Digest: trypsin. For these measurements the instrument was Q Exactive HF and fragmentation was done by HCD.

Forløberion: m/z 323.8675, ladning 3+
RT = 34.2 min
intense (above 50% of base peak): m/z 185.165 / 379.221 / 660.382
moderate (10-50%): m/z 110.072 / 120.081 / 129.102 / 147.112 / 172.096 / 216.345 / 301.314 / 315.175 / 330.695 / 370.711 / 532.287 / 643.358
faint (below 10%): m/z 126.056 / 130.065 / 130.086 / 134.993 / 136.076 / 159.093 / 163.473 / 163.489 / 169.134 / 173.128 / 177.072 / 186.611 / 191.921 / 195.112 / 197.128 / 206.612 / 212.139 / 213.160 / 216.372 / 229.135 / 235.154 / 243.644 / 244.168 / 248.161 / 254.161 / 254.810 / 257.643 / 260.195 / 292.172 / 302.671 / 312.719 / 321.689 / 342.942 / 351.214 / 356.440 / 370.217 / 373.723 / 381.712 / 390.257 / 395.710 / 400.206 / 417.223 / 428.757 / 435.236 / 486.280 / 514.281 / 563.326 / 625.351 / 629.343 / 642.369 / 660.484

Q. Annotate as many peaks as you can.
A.
| m/z | ion |
|---|---|
| 660.382 | y5 |
| 379.221 | y6(2+) |
| 185.165 | a2 |
| 330.695 | y5(2+) |
| 129.102 | y1-18 |
| 643.358 | y5-17 |
| 147.112 | y1 |
| 370.711 | y6-17(2+) |
| 213.160 | b2 |
| 130.086 | y1-17 |
| 417.223 | int. PRY |
| 254.161 | int. PR |
| 136.076 | immonium Y |
| 563.326 | y4 |
| 169.134 | int. VP-28 |
| 351.214 | int. PPR |
| 197.128 | int. VP |
| 244.168 | y2 |
| 428.757 | y7(2+) |
| 195.112 | int. PP |

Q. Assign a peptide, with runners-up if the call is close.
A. LVPPRYPK (0.99)

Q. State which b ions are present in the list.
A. b2.

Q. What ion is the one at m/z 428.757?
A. m/z 428.757 corresponds to y7(2+), i.e. the last 7 residues (VPPRYPK), charge 2+.

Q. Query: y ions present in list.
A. y1, y2, y4, y5, y6 and y7.